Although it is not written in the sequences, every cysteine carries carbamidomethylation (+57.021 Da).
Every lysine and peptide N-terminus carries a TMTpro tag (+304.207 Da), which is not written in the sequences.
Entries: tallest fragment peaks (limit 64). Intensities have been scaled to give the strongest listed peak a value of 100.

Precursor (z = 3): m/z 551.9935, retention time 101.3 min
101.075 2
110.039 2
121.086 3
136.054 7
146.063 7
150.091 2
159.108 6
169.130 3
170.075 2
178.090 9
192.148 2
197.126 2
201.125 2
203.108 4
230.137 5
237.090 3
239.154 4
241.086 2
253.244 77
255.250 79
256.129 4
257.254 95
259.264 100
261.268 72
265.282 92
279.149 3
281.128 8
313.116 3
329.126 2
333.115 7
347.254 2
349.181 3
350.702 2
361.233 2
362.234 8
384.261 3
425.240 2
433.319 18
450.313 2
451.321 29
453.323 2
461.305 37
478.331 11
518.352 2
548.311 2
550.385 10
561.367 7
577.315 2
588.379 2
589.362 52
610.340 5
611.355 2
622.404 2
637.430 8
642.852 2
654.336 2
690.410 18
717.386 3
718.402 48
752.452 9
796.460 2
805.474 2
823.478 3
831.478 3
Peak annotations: 362.234 b1, 451.321 y1, 461.305 b2, 550.385 y2, 561.367 a3, 589.362 b3, 637.430 y3, 690.410 a4, 718.402 b4, 752.452 y4, 805.474 y5-H2O, 823.478 y5, 831.478 b5
Ranked matches:
1. GVQEIADSVK: 99%
Molecular formula: C60[13C]14H126N14[15N]4O23; Error: -0.5 ppm; Explained intensity: 26%; Bond coverage: 9 of 9; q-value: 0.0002; Precursor neutral mass: 1652.959 Da; Order not fixed by the main ion series: none

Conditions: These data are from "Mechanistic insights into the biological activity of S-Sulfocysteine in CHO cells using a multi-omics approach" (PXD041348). Sample organism: Cricetulus griseus. Recorded for this sample: run type: fraction series; strain: CHO-K1 GS; material: cells; extract: tryptic peptides, high pH reversed-phase fraction; fraction: fraction 2. enzyme=trypsin. What were the spectra measured on? timsTOF Pro.